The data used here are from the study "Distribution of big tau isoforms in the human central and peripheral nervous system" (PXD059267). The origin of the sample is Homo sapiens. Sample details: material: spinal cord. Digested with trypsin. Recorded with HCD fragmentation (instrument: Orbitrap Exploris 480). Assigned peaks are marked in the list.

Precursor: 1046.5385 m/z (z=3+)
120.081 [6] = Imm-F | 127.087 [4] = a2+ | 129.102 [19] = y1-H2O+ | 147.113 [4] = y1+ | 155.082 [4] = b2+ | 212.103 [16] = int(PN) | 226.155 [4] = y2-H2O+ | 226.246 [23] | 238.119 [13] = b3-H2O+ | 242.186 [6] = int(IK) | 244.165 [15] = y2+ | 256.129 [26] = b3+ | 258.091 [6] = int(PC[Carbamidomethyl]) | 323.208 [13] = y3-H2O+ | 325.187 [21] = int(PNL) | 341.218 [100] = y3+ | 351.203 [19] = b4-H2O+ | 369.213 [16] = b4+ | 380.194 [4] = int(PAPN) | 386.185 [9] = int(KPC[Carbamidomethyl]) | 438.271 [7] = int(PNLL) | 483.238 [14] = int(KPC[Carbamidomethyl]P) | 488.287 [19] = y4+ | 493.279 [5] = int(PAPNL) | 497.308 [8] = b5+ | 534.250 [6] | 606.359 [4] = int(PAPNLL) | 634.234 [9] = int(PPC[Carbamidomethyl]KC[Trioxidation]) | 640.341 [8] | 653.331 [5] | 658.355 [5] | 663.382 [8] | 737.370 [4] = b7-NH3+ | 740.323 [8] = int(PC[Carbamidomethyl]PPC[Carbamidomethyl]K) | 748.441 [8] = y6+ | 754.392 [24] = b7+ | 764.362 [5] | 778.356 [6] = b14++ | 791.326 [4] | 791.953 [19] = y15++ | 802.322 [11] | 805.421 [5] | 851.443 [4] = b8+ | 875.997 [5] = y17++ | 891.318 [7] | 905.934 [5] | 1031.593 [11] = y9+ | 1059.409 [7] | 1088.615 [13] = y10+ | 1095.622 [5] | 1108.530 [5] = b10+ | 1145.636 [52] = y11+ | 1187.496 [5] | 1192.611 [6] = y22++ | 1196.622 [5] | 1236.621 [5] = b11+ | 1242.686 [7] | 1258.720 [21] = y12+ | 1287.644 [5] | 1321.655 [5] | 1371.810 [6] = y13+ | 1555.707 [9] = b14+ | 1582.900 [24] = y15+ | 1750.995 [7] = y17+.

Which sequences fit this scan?
GPTIKPC[Carbamidomethyl]PPC[Carbamidomethyl]KC[Trioxidation]PAPNLLGGPSVFIFPPK, 90%

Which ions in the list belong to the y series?
y1, y2, y3, y4, y6, y9, y10, y11, y12, y13, y15, y17 and y22.

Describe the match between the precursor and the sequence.
m/z calculated: 1046.5377. Resulting error: +0.8 ppm.

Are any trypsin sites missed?
1 left uncut: after K11.